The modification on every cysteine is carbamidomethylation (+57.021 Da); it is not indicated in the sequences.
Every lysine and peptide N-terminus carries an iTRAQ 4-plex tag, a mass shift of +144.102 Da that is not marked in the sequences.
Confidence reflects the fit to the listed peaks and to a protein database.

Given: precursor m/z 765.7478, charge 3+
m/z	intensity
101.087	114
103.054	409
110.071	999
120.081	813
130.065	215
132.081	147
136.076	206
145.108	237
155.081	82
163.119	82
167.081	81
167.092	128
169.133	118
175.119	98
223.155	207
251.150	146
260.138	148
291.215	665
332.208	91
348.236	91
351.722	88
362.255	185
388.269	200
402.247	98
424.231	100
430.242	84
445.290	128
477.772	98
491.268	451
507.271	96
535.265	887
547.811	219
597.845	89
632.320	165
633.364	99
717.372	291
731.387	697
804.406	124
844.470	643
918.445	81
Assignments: 175.119 y1+ +R, 717.372 y7+, 804.406 y8+ +S, 918.445 y9+ +N, 260.138 b1+ +D, 535.265 b3+ +FQ, 632.320 b4+ +P, 731.387 b5+ +V, 844.470 b6+ +L, 491.268 b7++ +H, 547.811 b8++ +L, 507.271 a3+, 223.155 int LH-CO, 251.150 int LH, 110.071 Imm-H, 120.081 Imm-F, 145.108 tag ion
Proposed sequence: DFQPVLHLVALNSPLSGGMR
Estimated confidence: 99%
Modified residues: only the fixed ones | Matched intensity: 64% | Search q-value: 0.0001 | Protein match: Collagen alpha-1(XVIII) chain (COL18A1, P39060) | Protein positions: 1576-1595 | Taxon: Homo sapiens | Neutral mass: 2294.222 Da | Order not fixed by the main ion series: F2-Q3, V9-L11, P14-M19

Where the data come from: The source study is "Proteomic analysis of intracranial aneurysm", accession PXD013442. Source species: Homo sapiens. Recorded for this sample: material: brain vessel tissue; groups in itraq mix: control and three intracranial aneurysm subgroups (pooled). The proteins underwent trypsin digestion. Recorded with HCD fragmentation (instrument: LTQ Orbitrap).